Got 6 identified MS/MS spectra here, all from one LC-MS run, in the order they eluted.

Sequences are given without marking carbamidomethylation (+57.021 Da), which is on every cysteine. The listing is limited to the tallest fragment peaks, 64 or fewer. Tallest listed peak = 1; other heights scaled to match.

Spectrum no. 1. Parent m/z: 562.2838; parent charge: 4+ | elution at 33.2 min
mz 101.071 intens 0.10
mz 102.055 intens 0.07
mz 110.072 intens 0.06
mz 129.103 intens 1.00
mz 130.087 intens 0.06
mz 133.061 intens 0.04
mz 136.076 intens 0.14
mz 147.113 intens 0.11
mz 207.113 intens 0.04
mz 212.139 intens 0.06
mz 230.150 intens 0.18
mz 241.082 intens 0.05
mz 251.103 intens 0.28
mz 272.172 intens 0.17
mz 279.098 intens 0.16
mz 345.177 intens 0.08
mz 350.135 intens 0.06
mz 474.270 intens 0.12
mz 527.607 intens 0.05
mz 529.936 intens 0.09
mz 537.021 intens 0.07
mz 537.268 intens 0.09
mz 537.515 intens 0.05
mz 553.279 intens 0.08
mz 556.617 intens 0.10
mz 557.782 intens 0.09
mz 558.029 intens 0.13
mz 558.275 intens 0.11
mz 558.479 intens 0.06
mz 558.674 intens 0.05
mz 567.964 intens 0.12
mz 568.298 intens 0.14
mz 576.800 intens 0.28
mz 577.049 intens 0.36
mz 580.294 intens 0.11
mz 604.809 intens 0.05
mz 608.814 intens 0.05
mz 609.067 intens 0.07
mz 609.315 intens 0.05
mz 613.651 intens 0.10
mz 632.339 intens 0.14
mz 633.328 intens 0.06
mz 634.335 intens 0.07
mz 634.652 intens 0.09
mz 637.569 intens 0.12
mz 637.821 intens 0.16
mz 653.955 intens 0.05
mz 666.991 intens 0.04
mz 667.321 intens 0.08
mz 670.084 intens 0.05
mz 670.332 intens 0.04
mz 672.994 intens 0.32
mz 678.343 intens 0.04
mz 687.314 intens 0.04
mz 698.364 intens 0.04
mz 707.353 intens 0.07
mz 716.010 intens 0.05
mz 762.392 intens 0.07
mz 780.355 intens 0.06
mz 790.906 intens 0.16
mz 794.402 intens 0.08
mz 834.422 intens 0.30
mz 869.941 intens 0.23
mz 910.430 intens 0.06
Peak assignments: {"147.113": "y1", "474.270": "y5", "632.339": "y7", "910.430": "y9", "634.335": "y12 2+", "698.364": "y13 2+", "762.392": "y15 2+", "790.906": "y16 2+", "527.607": "y16 3+", "834.422": "y17 2+", "556.617": "y17 3+", "869.941": "y18 2+", "580.294": "y18 3+", "634.652": "y19 3+", "672.994": "y20 3+", "537.021": "y21 4+", "230.150": "b2", "345.177": "b3", "780.355": "b8", "129.103": "y1-H2O", "130.087": "y1-NH3", "212.139": "b2-H2O", "557.782": "prec-H2O 4+", "558.029": "prec-NH3 4+", "350.135": "internal DYA", "101.071": "immonium Q", "136.076": "immonium Y", "537.268": "y21 4+ 13C", "537.515": "y21 4+ 13C2", "558.275": "prec-NH3 4+ 13C"}
Leading candidate: TKDYASGGAQKTKDYASGAAQK (confidence 99%)
Elemental formula: C95H152N28O35
Backbone bonds with an ion: 14 of 21

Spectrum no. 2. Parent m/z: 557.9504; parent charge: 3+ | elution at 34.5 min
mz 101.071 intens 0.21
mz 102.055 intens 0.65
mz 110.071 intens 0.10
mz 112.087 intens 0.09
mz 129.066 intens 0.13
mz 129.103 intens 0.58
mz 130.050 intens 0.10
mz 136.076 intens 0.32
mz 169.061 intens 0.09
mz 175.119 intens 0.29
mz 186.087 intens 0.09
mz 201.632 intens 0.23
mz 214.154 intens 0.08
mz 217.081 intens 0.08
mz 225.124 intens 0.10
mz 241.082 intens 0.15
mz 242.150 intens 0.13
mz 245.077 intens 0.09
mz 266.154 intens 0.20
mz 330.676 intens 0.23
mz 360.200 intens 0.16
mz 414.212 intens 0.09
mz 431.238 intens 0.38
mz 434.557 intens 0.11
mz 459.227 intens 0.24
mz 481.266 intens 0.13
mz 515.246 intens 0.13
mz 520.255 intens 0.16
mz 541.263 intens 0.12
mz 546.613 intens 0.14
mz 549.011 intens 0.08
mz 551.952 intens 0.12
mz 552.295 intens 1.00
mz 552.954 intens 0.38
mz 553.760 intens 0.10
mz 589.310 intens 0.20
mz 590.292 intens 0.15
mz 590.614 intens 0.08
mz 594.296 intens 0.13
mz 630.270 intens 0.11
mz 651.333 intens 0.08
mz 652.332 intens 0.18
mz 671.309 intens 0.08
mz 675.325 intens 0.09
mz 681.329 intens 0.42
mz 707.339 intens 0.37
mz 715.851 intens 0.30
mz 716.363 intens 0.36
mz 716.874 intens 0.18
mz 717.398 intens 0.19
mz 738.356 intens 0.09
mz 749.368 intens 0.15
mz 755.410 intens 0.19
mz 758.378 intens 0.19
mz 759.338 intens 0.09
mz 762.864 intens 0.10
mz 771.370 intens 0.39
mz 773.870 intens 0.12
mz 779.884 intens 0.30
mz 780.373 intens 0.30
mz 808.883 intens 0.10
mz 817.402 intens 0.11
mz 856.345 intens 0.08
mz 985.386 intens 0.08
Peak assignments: {"175.119": "y1", "201.632": "y3 2+", "266.154": "y4 2+", "330.676": "y5 2+", "459.227": "y7 2+", "651.333": "y10 2+", "434.557": "y10 3+", "715.851": "y11 2+", "779.884": "y12 2+", "520.255": "y12 3+", "242.150": "b2", "755.410": "b6", "749.368": "b12 2+", "771.370": "y6-H2O", "707.339": "y11-NH3 2+", "225.124": "b2-NH3", "214.154": "a2", "551.952": "prec-H2O 3+", "101.071": "immonium Q", "102.055": "immonium E", "112.087": "immonium R-NH3"}
Leading candidate: IQELRDQEEEARR (confidence 99%)
Elemental formula: C67H114N24O26
Backbone bonds with an ion: 8 of 12

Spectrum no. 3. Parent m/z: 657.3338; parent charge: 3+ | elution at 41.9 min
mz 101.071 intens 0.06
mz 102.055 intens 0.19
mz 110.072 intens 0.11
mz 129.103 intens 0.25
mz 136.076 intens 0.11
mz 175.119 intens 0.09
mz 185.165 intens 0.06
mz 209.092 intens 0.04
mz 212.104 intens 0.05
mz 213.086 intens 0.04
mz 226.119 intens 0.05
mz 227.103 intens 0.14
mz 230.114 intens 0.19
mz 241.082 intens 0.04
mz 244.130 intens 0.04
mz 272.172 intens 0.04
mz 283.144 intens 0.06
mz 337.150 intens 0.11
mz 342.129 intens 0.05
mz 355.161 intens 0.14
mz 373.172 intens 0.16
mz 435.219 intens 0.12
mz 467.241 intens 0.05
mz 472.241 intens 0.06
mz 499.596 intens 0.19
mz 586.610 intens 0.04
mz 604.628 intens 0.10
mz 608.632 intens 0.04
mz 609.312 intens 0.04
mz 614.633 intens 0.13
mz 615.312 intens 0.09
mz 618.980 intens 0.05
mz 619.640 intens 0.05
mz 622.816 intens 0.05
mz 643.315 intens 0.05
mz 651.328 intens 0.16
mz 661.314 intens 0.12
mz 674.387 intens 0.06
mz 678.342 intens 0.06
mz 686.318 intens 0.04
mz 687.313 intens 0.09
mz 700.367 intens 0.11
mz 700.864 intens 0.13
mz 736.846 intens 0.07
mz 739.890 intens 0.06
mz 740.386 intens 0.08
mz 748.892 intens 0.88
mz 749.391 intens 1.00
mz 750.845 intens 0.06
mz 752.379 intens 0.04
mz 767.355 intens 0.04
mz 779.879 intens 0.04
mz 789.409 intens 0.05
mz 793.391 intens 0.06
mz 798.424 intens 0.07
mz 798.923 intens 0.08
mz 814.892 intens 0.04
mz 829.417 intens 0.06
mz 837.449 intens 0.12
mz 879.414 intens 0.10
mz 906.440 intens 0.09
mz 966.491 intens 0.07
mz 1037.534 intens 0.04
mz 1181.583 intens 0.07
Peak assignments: {"674.387": "y5", "837.449": "y6", "966.491": "y7", "1037.534": "y8", "1181.583": "y10", "435.219": "b3", "661.314": "b5", "789.409": "b6", "467.241": "b8 2+", "129.103": "y1-H2O", "651.328": "prec-H2O 3+", "102.055": "immonium E", "136.076": "immonium Y"}
Leading candidate: RFMPEKGSAEYEELRK (confidence 90%)
Elemental formula: C86H136N24O27S
Backbone bonds with an ion: 7 of 15

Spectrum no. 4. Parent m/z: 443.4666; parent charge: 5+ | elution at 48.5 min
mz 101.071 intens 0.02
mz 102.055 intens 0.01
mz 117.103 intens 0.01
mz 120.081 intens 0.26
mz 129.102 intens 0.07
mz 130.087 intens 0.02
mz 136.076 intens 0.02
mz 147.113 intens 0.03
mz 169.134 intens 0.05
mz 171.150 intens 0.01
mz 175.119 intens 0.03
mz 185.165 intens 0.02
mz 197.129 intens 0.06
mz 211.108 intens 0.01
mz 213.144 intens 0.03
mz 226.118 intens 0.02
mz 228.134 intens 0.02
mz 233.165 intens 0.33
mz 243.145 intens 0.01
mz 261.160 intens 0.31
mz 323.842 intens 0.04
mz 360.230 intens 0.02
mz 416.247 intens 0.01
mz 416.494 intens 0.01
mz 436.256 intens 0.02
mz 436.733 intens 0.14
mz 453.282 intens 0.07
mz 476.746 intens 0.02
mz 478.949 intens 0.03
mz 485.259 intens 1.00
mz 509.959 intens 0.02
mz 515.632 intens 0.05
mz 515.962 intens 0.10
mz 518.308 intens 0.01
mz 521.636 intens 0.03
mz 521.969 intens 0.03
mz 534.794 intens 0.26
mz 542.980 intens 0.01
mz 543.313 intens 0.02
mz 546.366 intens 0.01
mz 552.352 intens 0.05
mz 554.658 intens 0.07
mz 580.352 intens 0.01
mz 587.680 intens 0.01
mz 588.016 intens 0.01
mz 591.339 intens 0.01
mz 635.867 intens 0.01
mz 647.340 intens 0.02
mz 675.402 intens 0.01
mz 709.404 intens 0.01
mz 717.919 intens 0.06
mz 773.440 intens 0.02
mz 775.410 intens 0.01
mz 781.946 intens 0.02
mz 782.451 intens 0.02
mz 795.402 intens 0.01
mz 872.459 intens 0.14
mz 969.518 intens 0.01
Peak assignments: {"147.113": "y1", "546.366": "y5", "675.402": "y6", "580.352": "y10 2+", "717.919": "y12 2+", "478.949": "y12 3+", "781.946": "y13 2+", "521.636": "y13 3+", "554.658": "y14 3+", "587.680": "y15 3+", "243.145": "b2", "453.282": "b4", "552.352": "b5", "129.102": "y1-H2O", "130.087": "y1-NH3", "635.867": "y11-NH3 2+", "709.404": "y12-NH3 2+", "773.440": "y13-NH3 2+", "226.118": "b2-NH3", "436.256": "b4-NH3", "101.071": "immonium Q", "102.055": "immonium E", "120.081": "immonium F", "521.969": "y13 3+ 13C", "588.016": "y15 3+ 13C", "782.451": "y13 2+ 13C"}
Leading candidate: NKPLVVQFQKLDKESLAKK (confidence 99%)
Elemental formula: C101H173N27O28
Backbone bonds with an ion: 9 of 18
Likely also present: FLVPPQESQKR (3+, m/z 443.58): y1 175.119, b2 261.160, b3 360.230, y4 518.308, y6 775.410, y7 872.459, y8 969.518

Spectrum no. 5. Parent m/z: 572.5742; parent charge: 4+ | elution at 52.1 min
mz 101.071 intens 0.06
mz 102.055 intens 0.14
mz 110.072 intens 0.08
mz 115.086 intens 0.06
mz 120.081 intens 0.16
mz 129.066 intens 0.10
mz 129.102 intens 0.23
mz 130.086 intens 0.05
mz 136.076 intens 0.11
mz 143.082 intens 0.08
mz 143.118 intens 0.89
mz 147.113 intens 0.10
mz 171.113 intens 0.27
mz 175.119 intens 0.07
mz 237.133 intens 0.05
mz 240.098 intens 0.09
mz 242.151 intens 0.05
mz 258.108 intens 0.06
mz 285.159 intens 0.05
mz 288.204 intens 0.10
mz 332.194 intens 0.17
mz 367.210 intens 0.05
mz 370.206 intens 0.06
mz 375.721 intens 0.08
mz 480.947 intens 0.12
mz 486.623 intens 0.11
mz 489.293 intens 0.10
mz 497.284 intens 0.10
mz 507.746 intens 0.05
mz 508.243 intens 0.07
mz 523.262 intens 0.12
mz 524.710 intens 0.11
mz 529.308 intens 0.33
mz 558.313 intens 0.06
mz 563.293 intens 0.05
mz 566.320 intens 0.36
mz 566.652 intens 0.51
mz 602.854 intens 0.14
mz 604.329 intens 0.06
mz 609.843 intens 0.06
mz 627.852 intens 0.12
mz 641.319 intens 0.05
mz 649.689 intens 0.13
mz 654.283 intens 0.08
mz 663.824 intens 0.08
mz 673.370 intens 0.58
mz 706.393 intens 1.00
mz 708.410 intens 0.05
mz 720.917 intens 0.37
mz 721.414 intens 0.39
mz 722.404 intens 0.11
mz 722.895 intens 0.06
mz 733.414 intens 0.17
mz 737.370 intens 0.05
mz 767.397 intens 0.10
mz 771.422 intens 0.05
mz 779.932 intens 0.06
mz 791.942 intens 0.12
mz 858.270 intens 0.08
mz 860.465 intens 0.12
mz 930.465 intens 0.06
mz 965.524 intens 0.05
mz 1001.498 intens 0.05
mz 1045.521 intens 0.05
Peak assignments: {"147.113": "y1", "627.852": "y11 2+", "791.942": "y14 2+", "860.465": "y15 2+", "649.689": "y17 3+", "673.370": "y18 3+", "706.393": "y19 3+", "558.313": "y20 4+", "171.113": "b2", "129.102": "y1-H2O", "130.086": "y1-NH3", "965.524": "y17-NH3 2+", "143.118": "a2", "285.159": "internal VAN", "102.055": "immonium E", "110.072": "immonium H"}
Leading candidate: GLVANLHAEKPPKEVTVEVEK (confidence 90%)
Elemental formula: C102H171N27O32
Backbone bonds with an ion: 8 of 20

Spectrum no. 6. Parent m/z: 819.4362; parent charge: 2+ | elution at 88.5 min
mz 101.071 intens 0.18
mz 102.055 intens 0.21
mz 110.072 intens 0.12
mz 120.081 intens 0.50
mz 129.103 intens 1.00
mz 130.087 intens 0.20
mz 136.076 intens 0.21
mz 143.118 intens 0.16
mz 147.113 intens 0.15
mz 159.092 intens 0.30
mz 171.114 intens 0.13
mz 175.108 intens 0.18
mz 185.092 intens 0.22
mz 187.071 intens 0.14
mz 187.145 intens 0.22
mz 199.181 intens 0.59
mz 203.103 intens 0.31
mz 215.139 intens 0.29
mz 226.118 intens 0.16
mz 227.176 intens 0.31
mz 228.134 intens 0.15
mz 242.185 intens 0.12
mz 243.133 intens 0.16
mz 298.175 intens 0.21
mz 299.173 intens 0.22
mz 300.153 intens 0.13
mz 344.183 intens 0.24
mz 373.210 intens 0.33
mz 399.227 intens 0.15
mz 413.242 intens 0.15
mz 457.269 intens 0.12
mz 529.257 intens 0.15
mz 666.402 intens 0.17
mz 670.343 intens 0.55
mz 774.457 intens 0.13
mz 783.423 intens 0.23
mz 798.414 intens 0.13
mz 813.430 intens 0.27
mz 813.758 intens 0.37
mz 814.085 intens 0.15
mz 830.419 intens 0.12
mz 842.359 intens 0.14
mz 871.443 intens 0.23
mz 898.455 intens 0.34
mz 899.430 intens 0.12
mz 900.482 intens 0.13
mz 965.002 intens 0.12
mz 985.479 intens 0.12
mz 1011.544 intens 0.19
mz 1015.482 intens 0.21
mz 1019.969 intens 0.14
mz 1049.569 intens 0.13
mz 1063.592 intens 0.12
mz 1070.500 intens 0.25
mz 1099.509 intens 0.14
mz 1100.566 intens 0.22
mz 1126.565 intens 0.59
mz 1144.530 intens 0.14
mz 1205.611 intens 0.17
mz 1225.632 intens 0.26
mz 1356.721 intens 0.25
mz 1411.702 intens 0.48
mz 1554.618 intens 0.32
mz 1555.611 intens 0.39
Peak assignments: {"147.113": "y1", "373.210": "y3", "670.343": "y6", "783.423": "y7", "898.455": "y8", "1011.544": "y9", "1126.565": "y10", "1225.632": "y11", "1411.702": "y13", "227.176": "b2", "413.242": "b4", "129.103": "y1-H2O", "130.087": "y1-NH3", "199.181": "a2", "399.227": "internal LGEV", "102.055": "immonium E"}
Leading candidate: LLGEVDLDLPEAPEK (confidence 99%)
Elemental formula: C73H120N16O26
Backbone bonds with an ion: 9 of 14

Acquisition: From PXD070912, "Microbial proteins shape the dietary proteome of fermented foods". Metaproteomic survey of 17 fermented foods, each analysed in triplicate, to measure how much microbial protein contributes to the food proteome. This subset holds three tempeh runs. Sample details: material: tempeh; extract: SDS lysate, S-Trap tryptic peptides. Digestion protease: trypsin. Measured on Orbitrap Exploris 480 (HCD).